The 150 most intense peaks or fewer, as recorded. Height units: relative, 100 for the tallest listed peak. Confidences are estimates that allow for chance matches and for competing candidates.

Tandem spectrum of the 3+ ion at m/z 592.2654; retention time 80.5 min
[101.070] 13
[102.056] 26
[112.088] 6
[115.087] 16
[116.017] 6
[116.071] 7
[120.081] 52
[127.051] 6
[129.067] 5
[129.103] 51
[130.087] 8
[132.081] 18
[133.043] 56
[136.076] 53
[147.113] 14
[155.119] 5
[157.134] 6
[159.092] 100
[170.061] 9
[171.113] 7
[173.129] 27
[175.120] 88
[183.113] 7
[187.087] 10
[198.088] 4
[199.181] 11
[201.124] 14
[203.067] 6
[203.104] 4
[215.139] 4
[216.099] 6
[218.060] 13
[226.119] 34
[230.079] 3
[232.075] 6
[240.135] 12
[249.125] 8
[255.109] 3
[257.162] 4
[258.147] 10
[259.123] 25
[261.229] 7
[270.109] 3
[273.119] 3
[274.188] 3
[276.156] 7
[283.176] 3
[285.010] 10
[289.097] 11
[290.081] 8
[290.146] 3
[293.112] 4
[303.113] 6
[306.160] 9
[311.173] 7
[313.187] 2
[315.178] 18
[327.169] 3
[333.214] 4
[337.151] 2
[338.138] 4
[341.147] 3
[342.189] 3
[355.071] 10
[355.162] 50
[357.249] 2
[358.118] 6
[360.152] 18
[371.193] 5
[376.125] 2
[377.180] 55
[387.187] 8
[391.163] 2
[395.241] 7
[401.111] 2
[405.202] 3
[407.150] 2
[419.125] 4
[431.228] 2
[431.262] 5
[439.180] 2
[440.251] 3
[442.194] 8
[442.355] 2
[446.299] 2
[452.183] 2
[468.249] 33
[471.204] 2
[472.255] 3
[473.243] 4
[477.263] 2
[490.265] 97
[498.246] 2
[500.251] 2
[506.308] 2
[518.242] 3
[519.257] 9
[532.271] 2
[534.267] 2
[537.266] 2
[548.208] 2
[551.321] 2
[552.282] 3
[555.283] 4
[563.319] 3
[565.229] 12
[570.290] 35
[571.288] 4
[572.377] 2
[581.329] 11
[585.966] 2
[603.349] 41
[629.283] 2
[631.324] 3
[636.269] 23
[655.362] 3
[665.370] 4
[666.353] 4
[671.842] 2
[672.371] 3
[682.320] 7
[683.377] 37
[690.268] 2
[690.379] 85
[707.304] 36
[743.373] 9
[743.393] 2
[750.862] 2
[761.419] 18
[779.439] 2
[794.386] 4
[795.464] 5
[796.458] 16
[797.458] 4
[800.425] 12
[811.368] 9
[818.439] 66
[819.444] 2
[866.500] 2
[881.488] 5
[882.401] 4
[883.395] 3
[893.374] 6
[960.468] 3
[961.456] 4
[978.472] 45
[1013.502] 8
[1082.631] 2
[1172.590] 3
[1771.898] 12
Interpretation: KQDFYEAWAAC[Carbamidomethyl]EEK (0.99)
Mods: carbamidomethylation on C11 | Elemental formula: C79H111N19O26S | Cleavages seen: 11 of 13 | From protein: ADP-ribosylglycohydrolase (HMPREF9195_01188, A0AA87NMG5) | Location: 348-361 | Observed mass: 1773.774 Da | Residues the ladder does not order: K1-Q2, D3-F4
Fragment ions: 101.070 imm Q, 102.056 imm E, 120.081 imm F, 129.103 y1-H2O, 130.087 y1-NH3, 133.043 imm C(cam), 136.076 imm Y, 147.113 y1, 159.092 imm W, 203.104 y3 2+, 240.135 b2-NH3, 257.162 b2, 258.147 y2-H2O, 276.156 y2, 303.113 internal-AAC[Carbamidomethyl], 355.162 b3-NH3, 387.187 y3-H2O, 391.163 internal-QDF, 401.111 internal-C[Carbamidomethyl]EE-H2O, 405.202 y3, 419.125 internal-C[Carbamidomethyl]EE, 519.257 b4, 548.208 y4-NH3, 565.229 y4, 636.269 y5, 682.320 b5, 707.304 y6, 811.368 b6, 882.401 b7
Another precursor seems to contribute: KSPQELLC[Carbamidomethyl]GASLISDR/3 at m/z 591.98, with 175.120 y1, 290.146 y2, 313.187 b3, 377.180 y3, 490.265 y4, 570.290 b5, 603.349 y5, 683.377 b6, 690.379 y6, 761.419 y7, 796.458 b7, 818.439 y8, 978.472 y9

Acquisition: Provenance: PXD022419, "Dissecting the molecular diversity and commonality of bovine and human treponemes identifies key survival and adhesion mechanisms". Sample details: organism: Treponema sp. T19; material: cell pellet. Digestion was done with trypsin. Measured on Q Exactive.